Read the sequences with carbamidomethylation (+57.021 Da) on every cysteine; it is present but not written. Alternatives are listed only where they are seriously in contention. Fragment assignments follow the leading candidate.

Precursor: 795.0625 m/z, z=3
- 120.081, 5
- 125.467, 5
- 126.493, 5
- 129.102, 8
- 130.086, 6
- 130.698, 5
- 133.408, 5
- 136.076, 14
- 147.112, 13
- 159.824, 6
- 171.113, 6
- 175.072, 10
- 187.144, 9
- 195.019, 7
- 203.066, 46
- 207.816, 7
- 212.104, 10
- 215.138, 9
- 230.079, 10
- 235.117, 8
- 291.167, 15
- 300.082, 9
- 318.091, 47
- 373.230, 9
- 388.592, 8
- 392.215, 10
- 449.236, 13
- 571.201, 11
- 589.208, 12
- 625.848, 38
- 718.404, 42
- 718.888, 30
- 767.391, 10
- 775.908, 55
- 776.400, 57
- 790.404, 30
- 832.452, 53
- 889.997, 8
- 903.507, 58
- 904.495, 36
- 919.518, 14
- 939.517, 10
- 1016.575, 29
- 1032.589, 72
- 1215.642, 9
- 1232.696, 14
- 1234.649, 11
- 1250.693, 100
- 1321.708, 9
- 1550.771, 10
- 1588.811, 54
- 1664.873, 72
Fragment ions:
147.112: y1
291.167: y3
392.215: y4
449.236: y5
790.404: y8
903.507: y9
1016.575: y10
1250.693: y12
625.848: y12 2+
1321.708: y13
718.888: y14 2+
1550.771: y15
775.908: y15 2+
832.452: y16 2+
939.517: y18 2+
203.066: b2
318.091: b3
129.102: y1-H2O
130.086: y1-NH3
1232.696: y12-H2O
767.391: y15-NH3 2+
300.082: b3-H2O
589.208: b6-H2O
175.072: a2
171.113: internal LG
187.144: internal TL-CO
215.138: internal TL
230.079: internal NN(deam)
235.117: internal PH
Sequences that fit:
  SDDSTTLLNN(deam)APHILNNLGTGSK (80%)
  SDDSTTLLN(deam)NAPHILNNLGTGSK (20%)
Protein: LOW QUALITY PROTEIN: protein draper-like (LOC113500799, A0A7E5WA27); Species: Trichoplusia ni

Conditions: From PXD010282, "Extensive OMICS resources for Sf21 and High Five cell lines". The study covers Spodoptera frugiperda and Trichoplusia ni. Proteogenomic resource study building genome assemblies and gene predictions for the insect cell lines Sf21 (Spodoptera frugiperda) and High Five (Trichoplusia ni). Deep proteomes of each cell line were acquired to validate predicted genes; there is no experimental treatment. The sample: strain: High Five; material: cells; extract: tryptic peptides, high pH reversed-phase prefractionated; method: MaxQuant Andromeda peak list, HCD FTMS. Cleaved with trypsin. Fragment peaks have been charge-reduced to 1+ wherever their charge could be determined.